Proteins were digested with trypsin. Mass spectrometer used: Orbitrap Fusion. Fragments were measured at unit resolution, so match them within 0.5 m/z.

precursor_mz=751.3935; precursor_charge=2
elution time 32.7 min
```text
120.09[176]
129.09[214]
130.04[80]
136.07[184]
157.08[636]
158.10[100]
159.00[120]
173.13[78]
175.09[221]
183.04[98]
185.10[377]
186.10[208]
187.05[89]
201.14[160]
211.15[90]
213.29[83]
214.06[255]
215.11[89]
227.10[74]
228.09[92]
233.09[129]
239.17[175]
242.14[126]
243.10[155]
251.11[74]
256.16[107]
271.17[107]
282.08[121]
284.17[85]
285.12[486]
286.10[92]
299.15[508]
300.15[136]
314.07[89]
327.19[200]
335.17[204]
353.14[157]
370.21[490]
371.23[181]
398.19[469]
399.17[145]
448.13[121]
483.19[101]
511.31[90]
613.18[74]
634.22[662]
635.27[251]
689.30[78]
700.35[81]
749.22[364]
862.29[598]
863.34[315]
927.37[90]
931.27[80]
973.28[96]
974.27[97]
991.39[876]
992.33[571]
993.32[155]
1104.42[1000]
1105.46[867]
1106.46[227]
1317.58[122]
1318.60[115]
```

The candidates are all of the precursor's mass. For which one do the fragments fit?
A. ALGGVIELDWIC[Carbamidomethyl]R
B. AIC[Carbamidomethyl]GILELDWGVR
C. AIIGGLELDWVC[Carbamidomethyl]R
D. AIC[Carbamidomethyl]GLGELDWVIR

Answer: A
Per candidate, the matched b and y ions number 14 for A, 3 for B, 4 for C and 3 for D.

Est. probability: 0.99
Matched peaks:
y1: 175.09
y2: 335.17
y3: 448.13
y4: 634.22
y5: 749.22
y6: 862.29
y7: 991.39
y8: 1104.42
y11: 1317.58
b2: 185.10
b3: 242.14
b4: 299.15
b5: 398.19
b6: 511.31
a3: 214.06
a4: 271.17
a5: 370.21
a2 or y1-H2O: 157.08
Imm-W: 159.00
b5 M+1: 399.17
y4 M+1: 635.27
y6 M+1: 863.34
y7 M+1: 992.33
y8 M+1: 1105.46
y11 M+1: 1318.60